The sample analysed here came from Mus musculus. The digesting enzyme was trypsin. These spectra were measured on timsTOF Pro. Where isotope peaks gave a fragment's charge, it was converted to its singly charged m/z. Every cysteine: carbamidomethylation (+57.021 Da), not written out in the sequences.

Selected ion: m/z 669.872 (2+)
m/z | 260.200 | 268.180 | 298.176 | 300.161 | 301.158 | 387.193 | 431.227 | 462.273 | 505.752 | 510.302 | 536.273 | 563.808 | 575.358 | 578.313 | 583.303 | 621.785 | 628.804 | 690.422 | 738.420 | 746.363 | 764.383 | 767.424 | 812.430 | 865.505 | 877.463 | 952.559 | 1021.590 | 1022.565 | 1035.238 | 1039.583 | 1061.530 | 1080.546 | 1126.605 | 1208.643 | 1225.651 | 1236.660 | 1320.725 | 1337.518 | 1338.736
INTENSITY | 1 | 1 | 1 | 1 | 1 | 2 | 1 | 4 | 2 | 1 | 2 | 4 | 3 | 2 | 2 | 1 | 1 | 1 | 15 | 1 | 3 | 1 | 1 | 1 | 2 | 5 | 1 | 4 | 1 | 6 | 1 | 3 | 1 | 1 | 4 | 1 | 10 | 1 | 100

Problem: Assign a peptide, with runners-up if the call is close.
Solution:
  LGESK[hydroxyisobutyryl]YLMALK, very likely

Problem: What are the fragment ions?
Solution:
mz,ion
260.200,y2
301.158,b5++
387.193,b4
462.273,y4
575.358,y5
583.303,b5-H2O
738.420,y6
746.363,b6-H2O
764.383,b6
877.463,b7
952.559,y7
1021.590,y8-H2O
1022.565,y8-NH3
1039.583,y8
1061.530,b9-H2O
1208.643,y10-NH3
1225.651,y10
1338.736,parent

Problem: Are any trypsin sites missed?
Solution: No.